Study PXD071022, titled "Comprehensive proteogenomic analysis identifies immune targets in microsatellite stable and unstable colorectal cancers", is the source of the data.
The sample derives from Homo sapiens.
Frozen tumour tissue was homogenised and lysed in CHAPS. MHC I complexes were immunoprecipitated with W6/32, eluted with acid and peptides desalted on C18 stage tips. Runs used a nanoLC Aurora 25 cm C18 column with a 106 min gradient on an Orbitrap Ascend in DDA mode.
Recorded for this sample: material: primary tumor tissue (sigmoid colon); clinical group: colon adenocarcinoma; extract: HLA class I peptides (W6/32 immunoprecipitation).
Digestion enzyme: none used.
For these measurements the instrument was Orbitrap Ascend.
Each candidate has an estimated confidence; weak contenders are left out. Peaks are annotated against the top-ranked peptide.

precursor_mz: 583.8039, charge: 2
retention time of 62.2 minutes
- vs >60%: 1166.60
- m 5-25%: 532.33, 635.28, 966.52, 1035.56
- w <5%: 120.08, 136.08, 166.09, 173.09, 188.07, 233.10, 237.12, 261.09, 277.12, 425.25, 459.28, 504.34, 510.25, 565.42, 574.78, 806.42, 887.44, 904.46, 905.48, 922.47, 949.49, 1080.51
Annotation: 532.33 (y4) | 966.52 (y7) | 635.28 (b5) | 904.46 (b7) | 949.49 (y7-NH3) | 887.44 (b7-NH3) | 173.09 (a2) | 1166.60 (precursor) | 136.08 (imm(Y))
Possible identities:
1. AEYRDIRLM (high, 90%)
Modifications: none; Chemical formula: C50H83N15O15S; Calculated mass: 1165.5914 Da; Precursor error: +1.6 ppm; Cleavages seen: 3 of 8; Protein: Proteasome activator complex subunit 1 (PSME1, Q06323); Protein's organism: Homo sapiens; Precursor neutral mass: 1165.593 Da